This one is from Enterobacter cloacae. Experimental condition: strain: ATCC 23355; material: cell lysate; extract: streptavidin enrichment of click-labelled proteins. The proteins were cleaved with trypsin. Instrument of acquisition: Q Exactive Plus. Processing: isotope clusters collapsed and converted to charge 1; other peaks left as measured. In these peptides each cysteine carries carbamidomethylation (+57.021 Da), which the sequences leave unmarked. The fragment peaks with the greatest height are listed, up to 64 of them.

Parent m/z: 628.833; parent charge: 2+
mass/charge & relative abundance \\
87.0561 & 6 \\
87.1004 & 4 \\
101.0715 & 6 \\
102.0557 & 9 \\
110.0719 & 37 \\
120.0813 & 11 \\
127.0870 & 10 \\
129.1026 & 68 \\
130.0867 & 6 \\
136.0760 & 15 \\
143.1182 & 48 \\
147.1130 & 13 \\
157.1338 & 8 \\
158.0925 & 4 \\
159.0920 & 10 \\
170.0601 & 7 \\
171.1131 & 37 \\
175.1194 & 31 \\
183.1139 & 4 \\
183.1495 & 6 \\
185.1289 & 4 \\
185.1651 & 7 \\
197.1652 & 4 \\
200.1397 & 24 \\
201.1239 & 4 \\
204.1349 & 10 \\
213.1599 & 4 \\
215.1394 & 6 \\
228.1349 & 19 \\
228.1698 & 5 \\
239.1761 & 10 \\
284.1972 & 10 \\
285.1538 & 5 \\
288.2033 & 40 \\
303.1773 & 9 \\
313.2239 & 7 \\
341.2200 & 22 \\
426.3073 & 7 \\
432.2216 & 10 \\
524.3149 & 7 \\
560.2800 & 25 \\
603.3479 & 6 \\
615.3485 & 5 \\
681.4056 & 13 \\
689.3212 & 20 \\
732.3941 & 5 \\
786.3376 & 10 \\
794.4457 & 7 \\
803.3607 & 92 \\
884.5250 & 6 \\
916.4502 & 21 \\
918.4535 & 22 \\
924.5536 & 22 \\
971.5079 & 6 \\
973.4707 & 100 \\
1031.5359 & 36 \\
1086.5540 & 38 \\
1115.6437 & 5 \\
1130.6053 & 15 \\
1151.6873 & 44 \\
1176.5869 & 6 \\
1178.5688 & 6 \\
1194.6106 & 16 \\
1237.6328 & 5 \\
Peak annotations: immonium N = 87.0561; immonium Q = 101.0715; immonium E = 102.0557; a2+ = 143.1182; y1-NH3+ = 158.0925; b2+ = 171.1131; y1+ = 175.1194; internal-IN-CO = 200.1397; internal-IN = 228.1349; b3+ = 284.1972; internal-GIN = 285.1538; y2+ = 303.1773; a4+ = 313.2239; b4+ = 341.2200; y3+ = 432.2216; y4+ = 560.2800; y5+ = 689.3212; y6-NH3+ = 786.3376; y6+ = 803.3607; y7+ = 916.4502; y8+ = 973.4707; y9+ = 1086.5540
Candidate sequences:
- GILGINEQEQR - firm
Modifications: none
Intensity explained: 51%
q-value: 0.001
Measured neutral mass: 1255.651 Da
Cleavage: one end was not made by the enzyme
Order not shown by the fragments: G1-I2